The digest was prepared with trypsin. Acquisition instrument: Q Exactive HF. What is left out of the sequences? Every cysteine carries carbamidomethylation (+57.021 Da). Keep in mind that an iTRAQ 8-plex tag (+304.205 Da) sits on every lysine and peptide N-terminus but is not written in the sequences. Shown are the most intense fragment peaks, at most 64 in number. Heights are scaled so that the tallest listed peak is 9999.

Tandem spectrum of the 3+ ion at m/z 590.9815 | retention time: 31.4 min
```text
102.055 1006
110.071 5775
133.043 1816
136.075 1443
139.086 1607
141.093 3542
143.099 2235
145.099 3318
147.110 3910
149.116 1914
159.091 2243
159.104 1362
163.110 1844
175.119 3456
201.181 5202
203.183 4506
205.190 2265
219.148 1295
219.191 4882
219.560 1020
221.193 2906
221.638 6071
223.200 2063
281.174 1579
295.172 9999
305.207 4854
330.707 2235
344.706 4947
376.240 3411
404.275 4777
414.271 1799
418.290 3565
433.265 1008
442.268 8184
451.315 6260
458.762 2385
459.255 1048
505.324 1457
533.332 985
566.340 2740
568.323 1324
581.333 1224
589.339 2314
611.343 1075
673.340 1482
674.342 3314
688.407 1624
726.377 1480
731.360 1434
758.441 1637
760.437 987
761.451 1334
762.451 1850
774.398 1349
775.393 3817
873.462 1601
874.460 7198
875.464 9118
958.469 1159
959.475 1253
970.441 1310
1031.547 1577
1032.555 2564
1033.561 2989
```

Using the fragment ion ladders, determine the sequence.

Neutral precursor mass: 1769.923 Da, from m/z 590.9815 at charge 3+.

Stepping through the y ions from the C-terminus, beginning from water plus a proton (19.018):
y1 451.315: +432.297 = K(+304.21)
y2 566.340: +115.025 = D
y3 726.377: +160.037 = C(+57.02)
y5 970.441: +244.064 = a gap that may be D + E (this step gives no order)
Last y ion to MH+: 800.49 = a gap, not read here

The b-ion series, read from the N-terminus, with a start of 1.007 (one proton):
b1 442.268: +441.261 = H with the terminal +304.21
b2 589.339: +147.071 = F
b3 688.407: +99.068 = V

The complement of y 970.441 lies 113.09 from b 688.407: L/I

Partial sequence: HFVL[gap 244.064]CDK. Leu and Ile weigh the same, so both are written L.

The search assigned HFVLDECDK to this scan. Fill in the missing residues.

- DE: calculated 244.070, observed 244.064
Calculated mass 1769.923 Da; observed 1769.923 Da.

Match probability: 0.99
Peak labels: 102.06 [Imm-E] | 110.07 [Imm-H] | 133.04 [Imm-C(cam)] | 221.64 [b1^2] | 295.17 [b2^2] | 344.71 [b3^2] | 414.27 [a1] | 442.27 [b1] | 451.32 [y1] | 458.76 [b5^2] | 566.34 [y2] | 589.34 [b2] | 688.41 [b3] | 726.38 [y3] | 970.44 [y5]